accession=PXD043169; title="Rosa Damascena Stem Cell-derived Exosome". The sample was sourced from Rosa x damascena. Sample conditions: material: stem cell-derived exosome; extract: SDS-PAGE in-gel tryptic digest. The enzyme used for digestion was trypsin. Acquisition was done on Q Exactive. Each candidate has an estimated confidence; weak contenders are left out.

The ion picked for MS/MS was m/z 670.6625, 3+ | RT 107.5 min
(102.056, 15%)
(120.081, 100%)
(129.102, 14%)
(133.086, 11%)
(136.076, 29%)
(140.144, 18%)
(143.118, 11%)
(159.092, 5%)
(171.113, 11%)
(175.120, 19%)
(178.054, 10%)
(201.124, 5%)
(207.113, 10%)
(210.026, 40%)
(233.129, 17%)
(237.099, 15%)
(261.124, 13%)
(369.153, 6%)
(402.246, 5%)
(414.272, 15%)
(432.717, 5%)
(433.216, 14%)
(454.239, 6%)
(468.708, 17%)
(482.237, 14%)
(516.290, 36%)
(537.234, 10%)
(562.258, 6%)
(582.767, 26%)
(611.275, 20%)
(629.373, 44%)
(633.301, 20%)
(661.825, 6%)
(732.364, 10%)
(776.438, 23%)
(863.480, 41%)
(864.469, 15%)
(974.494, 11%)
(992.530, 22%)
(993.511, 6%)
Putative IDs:
1) TH[+15.9949]NLEPYFESFINNLR (75%)
Measured neutral mass: 2008.966 Da
Matched peaks:
175.120	y1 +R
402.246	y3 +NL
516.290	y4 +N
629.373	y5 +I
776.438	y6 +F
863.480	y7 +S
992.530	y8 +E
369.153	b3 +TH[+15.9949]N
482.237	b4 +L
611.275	b5 +E
974.494	y8-18
237.099	b2-18
454.239	a4
233.129	PY-28 internal
261.124	PY internal
537.234	EPYF internal
102.056	immonium E
120.081	immonium F
136.076	immonium Y